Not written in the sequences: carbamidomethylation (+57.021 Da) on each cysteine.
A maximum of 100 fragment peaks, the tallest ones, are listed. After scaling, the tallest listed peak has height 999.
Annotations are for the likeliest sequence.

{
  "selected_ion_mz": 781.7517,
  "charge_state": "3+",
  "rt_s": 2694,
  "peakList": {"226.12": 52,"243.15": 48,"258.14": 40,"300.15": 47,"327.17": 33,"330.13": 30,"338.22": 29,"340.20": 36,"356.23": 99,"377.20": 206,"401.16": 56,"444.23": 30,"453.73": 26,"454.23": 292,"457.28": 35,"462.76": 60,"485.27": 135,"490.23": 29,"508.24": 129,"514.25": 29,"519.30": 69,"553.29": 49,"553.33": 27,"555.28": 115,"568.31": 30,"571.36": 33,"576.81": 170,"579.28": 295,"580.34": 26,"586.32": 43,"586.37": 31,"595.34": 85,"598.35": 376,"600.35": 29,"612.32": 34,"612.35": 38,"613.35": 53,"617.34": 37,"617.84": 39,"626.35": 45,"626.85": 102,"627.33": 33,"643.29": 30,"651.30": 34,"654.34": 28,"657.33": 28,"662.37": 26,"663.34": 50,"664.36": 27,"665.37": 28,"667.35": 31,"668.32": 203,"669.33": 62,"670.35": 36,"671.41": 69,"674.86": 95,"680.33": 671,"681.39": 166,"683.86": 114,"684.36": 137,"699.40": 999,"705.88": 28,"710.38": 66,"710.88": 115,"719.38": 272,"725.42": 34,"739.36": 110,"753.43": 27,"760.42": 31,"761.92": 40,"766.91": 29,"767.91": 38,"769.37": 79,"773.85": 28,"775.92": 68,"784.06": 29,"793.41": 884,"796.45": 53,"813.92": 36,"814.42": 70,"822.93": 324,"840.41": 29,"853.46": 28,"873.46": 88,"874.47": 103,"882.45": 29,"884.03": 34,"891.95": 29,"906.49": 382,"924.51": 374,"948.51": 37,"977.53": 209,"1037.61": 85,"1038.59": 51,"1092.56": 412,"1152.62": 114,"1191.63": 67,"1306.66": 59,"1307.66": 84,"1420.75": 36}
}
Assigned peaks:
ion	m/z
y3 +TEK	377.20
y4 +M	508.24
y5 +A	579.28
y6 +T	680.33
y7 +L	793.41
y8 +I	906.49
y9 +A	977.53
y10 +D	1092.56
y11 +V	1191.63
y12 +D	1306.66
y15++ +PQI	822.93
y16++ +T	873.46
y18+++ +EL	663.34
b2 +NK	243.15
b3 +I	356.23
b4 +E	485.27
b5 +L	598.35
b6 +T	699.40
b7 +P	796.45
b8 +Q	924.51
b8++	462.76
b9 +I	1037.61
b9++	519.30
b10 +D	1152.62
b10++	576.81
b11++ +V	626.35
b12++ +D	683.86
b13++ +A	719.38
b14++ +I	775.92
y2-H2O	258.14
y4-H2O	490.23
y15-H2O++	813.92
y15-NH3++	814.42
b2-NH3	226.12
b3-H2O	338.22
b5-H2O	580.34
b6-H2O	681.39
b10-NH3++	568.31
b11-H2O++	617.34
b11-NH3++	617.84
b12-H2O++	674.86
b14-H2O++	766.91
b16-NH3++	874.47
a4	457.28
a6	671.41
internal DAI	300.15
internal DVD	330.13
internal DVDA	401.16
internal PQID	454.23
internal PQIDV	553.29
internal PQIDVD	668.32
b12++ isotope	684.36
y12 isotope	1307.66
Candidate: NKIELTPQIDVDAILTAMTEK
ID confidence: very strong, 99%
Modified residues: none
Chemical formula: C102H175N25O35S
Calculated monoisotopic mass: 2342.2403 Da
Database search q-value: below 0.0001
Observed mass: 2342.233 Da
Order not fixed by the main ion series: N1-K2, T19-K21

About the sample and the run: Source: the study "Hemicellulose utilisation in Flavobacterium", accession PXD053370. The specimen is from Flavobacterium sp. F52. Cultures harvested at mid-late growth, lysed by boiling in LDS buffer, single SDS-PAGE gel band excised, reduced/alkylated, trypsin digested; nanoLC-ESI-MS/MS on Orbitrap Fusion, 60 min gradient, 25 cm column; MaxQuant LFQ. The sample: strain: DSM2064 (UW101); material: whole cells; medium: minimal A medium with glucose. Digestion protease: trypsin. Which instrument? Orbitrap Fusion.